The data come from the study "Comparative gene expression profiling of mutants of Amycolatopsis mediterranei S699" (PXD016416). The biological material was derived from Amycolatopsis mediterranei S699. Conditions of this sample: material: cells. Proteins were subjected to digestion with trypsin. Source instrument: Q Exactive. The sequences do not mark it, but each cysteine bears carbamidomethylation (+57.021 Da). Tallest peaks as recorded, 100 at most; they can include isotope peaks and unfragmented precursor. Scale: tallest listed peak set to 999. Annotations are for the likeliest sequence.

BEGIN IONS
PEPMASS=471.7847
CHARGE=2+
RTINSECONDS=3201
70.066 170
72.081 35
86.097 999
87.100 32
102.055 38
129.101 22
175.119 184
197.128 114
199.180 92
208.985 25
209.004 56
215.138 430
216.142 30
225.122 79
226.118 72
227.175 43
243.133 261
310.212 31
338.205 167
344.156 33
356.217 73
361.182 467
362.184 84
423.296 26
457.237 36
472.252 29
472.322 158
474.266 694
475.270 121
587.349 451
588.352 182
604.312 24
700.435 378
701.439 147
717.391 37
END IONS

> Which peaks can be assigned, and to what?
175.12 → y(1)
361.18 → y(3)
474.27 → y(4)
587.35 → y(5)
700.44 → y(6)
243.13 → b(2)
356.22 → b(3)
344.16 → y(3)-17
457.24 → y(4)-17
225.12 → b(2)-18
338.21 → b(3)-18
102.06 → a(1)
215.14 → a(2)
199.18 → LL-28 internal
227.18 → LL internal
86.10 → immonium L/I
87.10 → immonium L/I+i
216.14 → a(2)+i
362.18 → y(3)+i
475.27 → y(4)+i
588.35 → y(5)+i
701.44 → y(6)+i

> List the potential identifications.
ELLLLGER
Estimated probability: 99%

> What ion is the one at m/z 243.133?
Ion: b(2). m/z: 243.133. Corresponds to the first 2 residues (EL), charge 1+.

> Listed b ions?
b2 and b3.